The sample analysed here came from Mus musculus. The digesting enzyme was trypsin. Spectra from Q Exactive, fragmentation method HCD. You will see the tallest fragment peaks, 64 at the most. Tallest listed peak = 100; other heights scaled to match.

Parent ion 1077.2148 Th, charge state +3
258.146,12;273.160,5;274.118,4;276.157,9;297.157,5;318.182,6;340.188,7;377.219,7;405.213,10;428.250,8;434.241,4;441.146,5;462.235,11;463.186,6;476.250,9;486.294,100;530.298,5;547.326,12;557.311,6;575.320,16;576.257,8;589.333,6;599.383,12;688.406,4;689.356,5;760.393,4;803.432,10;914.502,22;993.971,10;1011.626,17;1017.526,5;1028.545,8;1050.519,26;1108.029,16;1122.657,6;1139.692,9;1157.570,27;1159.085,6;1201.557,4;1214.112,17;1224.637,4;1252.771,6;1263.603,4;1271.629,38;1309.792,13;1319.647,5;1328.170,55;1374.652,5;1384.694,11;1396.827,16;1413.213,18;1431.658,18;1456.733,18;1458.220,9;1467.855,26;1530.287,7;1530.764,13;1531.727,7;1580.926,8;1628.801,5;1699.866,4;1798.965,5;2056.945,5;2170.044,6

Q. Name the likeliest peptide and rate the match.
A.
#1 VAFSGILDIVDIRNDAVGGC(cam)ENPSMIPIEK - 99%

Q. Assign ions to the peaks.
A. 276.157 y2+; 486.294 y4+; 599.383 y5+; 914.502 y8+; 1028.545 y9+; 1374.652 y12+; 1431.658 y13+; 993.971 y18++; 1050.519 y19++; 1108.029 y20++; 1214.112 y22++; 1271.629 y23++; 1328.170 y24++; 1384.694 y25++; 1413.213 y26++; 1456.733 y27++; 1530.287 y28++; 318.182 b3+; 405.213 b4+; 462.235 b5+; 575.320 b6+; 688.406 b7+; 803.432 b8+; 1798.965 b17+; 258.146 y2-H2O+; 1319.647 y24-NH3++; 557.311 b6-H2O+; 377.219 a4+; 434.241 a5+; 547.326 a6+; 340.188 int PIE

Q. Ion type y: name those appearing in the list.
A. y2, y4, y5, y8, y9, y12, y13, y18, y19, y20, y22, y23, y24, y25, y26, y27 and y28.

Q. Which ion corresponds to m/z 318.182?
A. Peak at m/z 318.182, assigned b3+: the first 3 residues (VAF), charge 1+.

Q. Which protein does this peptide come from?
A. Peroxisomal succinyl-coenzyme A thioesterase (Acot4, Q8BWN8), residues 284 to 313.

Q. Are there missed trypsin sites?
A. Missed cleavages: 1; C-terminal to R13.